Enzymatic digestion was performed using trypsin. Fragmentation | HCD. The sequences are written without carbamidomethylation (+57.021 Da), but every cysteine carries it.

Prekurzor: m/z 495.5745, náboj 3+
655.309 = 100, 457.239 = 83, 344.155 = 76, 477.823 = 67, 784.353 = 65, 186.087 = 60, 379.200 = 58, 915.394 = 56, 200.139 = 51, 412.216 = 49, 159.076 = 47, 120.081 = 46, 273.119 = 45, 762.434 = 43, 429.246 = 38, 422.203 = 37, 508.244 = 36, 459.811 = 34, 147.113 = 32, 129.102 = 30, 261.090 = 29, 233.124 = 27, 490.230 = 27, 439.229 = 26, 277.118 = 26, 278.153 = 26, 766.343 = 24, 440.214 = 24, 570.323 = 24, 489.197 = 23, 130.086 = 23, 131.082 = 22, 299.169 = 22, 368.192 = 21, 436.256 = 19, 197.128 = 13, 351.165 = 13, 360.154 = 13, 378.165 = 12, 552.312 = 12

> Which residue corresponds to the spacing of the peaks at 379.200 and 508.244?
Subtraction gives 129.044, which matches the residue mass of glutamate (E) (129.043).

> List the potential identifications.
ASGQILMEFETMK - 99%

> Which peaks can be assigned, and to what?
120.081 -> imm(F), 129.102 -> y1-H2O+, 130.086 -> y1-NH3+, 131.082 -> a2+, 147.113 -> y1+, 159.076 -> b2+, 186.087 -> int. GQ, 261.090 -> int. ME, 273.119 -> int. SGQ, 277.118 -> int. EF, 278.153 -> y2+, 299.169 -> int. GQI, 344.155 -> b4+, 360.154 -> int. FET-H2O, 378.165 -> int. FET, 379.200 -> y3+, 429.246 -> a5+, 439.229 -> b5-H2O+, 440.214 -> b5-NH3+, 457.239 -> b5+, 490.230 -> y4-H2O+, 508.244 -> y4+, 552.312 -> b6-H2O+, 570.323 -> b6+, 655.309 -> y5+, 766.343 -> y6-H2O+, 784.353 -> y6+, 915.394 -> y7+

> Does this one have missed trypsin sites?
Missed sites: 0.

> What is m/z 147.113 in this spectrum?
Peak m/z 147.113 -> y1+: the last residue (K), charge 1+.